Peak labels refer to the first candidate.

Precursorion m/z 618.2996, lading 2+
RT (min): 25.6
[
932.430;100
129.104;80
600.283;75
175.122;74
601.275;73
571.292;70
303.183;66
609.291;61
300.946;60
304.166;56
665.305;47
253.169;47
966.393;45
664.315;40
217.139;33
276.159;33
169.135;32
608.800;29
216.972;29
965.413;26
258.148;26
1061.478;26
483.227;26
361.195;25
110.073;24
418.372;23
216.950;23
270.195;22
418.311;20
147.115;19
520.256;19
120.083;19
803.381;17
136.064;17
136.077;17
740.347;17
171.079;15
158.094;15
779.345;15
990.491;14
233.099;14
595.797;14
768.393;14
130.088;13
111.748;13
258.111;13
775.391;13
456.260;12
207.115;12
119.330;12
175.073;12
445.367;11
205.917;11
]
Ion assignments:
  932.430 b8
  175.122 y1
  571.292 b5
  609.291 precursor-18^2+
  304.166 y2
  665.305 y5
  253.169 b2-17
  966.393 y8
  1061.478 b9
  270.195 b2
  803.381 b7
  158.094 y1-17
  775.391 a7
  456.260 b4
Best hit: LRGEDTMEQ(deam)R
Conf.: 65%
Alternative assignments: LRGEDTMEQR isolated at M+1 - 35%
Neutral mass: 1234.585 Da

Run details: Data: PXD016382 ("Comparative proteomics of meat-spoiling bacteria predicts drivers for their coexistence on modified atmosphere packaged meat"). Experimental condition: material: bacterial cells; medium: meat simulation medium; time: exponential growth phase. The enzyme used for digestion was trypsin. Peptides were fragmented with HCD and the spectra were recorded on Q Exactive HF-X.